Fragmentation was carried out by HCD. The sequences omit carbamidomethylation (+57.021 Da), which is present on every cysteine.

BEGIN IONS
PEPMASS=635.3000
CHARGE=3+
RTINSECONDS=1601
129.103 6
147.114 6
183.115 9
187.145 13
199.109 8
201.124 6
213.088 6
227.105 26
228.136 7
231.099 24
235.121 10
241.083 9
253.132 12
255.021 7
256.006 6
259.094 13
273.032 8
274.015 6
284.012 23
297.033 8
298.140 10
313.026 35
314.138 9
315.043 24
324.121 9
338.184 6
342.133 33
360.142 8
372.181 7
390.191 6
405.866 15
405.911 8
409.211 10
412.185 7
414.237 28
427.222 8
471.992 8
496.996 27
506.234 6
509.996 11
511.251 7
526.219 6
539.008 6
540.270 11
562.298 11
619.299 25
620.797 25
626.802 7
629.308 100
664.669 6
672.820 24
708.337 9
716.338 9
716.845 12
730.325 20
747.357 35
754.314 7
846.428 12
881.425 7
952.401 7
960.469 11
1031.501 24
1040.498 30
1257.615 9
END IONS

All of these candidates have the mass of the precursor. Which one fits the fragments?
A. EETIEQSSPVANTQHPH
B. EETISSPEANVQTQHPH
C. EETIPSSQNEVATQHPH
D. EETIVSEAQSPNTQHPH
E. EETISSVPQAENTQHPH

B
A count of matched b and y ions gives 7 for A, 13 for B, 6 for C, 6 for D and 9 for E.

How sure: 99%
Assignments:
y11²⁺ 629.308
y6 747.357
b3-H2O 342.133
internal PE 227.105
y5 619.299
y11-NH3²⁺ 620.797
y9 1031.501
y12²⁺ 672.820
a2 231.099
y6-NH3 730.325
b2 259.094
y7 846.428
y13²⁺ 13C 716.845
y2 253.132
y8 960.469
internal PEA 298.140
y2-H2O 235.121
y11 1257.615
b2-H2O 241.083
internal SPE 314.138
internal IS-H2O 183.115
y13²⁺ 716.338
b3 360.142
internal PE-CO 199.109
internal PEANV 511.251
internal PEAN 412.185
internal VQ 228.136
y3-H2O 372.181
internal IS 201.124
y3 390.191